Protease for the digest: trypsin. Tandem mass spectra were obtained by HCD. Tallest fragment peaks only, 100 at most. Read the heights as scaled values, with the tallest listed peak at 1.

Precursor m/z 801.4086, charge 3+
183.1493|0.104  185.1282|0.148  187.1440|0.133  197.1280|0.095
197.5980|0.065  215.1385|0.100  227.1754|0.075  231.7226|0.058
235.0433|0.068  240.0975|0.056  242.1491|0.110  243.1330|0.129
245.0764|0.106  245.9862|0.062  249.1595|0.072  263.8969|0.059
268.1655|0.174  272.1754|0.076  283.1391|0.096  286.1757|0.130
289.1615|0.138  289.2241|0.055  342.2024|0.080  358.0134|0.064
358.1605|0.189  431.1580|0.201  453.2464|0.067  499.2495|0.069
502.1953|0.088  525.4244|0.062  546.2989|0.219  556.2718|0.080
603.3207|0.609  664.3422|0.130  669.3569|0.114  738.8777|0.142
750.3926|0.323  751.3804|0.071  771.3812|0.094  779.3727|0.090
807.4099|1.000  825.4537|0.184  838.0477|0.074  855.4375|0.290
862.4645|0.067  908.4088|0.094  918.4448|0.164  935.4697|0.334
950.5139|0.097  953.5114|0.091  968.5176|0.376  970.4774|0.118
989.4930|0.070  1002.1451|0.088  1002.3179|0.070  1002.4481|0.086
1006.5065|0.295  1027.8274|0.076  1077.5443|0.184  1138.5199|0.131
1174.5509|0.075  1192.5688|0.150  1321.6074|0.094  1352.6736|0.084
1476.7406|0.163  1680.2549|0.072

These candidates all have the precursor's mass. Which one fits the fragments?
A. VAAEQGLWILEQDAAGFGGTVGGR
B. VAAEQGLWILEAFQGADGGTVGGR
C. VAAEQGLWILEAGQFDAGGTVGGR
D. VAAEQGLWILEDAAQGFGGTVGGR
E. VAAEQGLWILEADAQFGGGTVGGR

The peptide is VAAEQGLWILEDAAQGFGGTVGGR (D). Count the b and y ions that match: 13 for A, 11 for B, 11 for C, 16 for D and 14 for E.

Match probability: 0.99
Peak annotations: 289.1615 (y3); 546.2989 (y6); 603.3207 (y7); 750.3926 (y8); 807.4099 (y9); 935.4697 (y10); 1006.5065 (y11); 1077.5443 (y12); 1192.5688 (y13); 1321.6074 (y14); 242.1491 (b3); 499.2495 (b5); 556.2718 (b6); 669.3569 (b7); 855.4375 (b8); 968.5176 (b9); 918.4448 (y10-NH3); 1174.5509 (y13-H2O); 950.5139 (b9-H2O); 215.1385 (int LE-CO); 227.1754 (int IL); 243.1330 (int LE); 245.0764 (int ED); 358.1605 (int LED)